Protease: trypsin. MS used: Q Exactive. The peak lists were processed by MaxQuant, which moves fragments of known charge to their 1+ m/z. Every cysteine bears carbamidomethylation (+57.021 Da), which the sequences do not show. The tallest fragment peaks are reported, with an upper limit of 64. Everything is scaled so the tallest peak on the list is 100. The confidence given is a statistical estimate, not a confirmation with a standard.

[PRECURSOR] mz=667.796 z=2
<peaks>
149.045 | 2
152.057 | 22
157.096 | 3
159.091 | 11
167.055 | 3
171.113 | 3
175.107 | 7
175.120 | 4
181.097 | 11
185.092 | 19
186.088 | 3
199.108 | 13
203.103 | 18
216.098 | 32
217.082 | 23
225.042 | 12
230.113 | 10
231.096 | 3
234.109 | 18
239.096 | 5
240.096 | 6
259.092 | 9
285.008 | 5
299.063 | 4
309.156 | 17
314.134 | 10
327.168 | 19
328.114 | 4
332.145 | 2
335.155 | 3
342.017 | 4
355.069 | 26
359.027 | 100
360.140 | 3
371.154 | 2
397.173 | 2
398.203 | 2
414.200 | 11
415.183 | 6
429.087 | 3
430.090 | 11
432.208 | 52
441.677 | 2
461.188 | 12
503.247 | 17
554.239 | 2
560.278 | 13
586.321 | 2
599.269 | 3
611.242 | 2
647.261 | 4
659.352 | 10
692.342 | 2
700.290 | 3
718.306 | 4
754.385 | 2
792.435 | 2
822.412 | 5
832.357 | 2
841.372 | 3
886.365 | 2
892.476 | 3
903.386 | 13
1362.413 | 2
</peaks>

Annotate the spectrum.
159.091: imm. W; 171.113: internal-PT-CO; 175.107: a2; 181.097: internal-PT-H2O; 185.092: b2-H2O; 186.088: internal-AN; 199.108: internal-PT; 203.103: b2; 216.098: y2-H2O; 217.082: y2-NH3; 230.113: internal-TQ; 231.096: internal-TE; 234.109: y2; 259.092: internal-EE; 309.156: internal-PTQ-H2O; 314.134: b3-H2O; 327.168: internal-PTQ; 332.145: b3; 335.155: y3; 360.140: internal-TEE; 398.203: internal-APTQ; 414.200: y4-H2O; 415.183: y4-NH3; 432.208: y4; 461.188: b4; 503.247: y5; 647.261: b5; 700.290: b6-H2O; 718.306: b6; 832.357: b7; 886.365: b8-NH3; 903.386: b8

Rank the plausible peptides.
TTEEWANAPTQS (99%)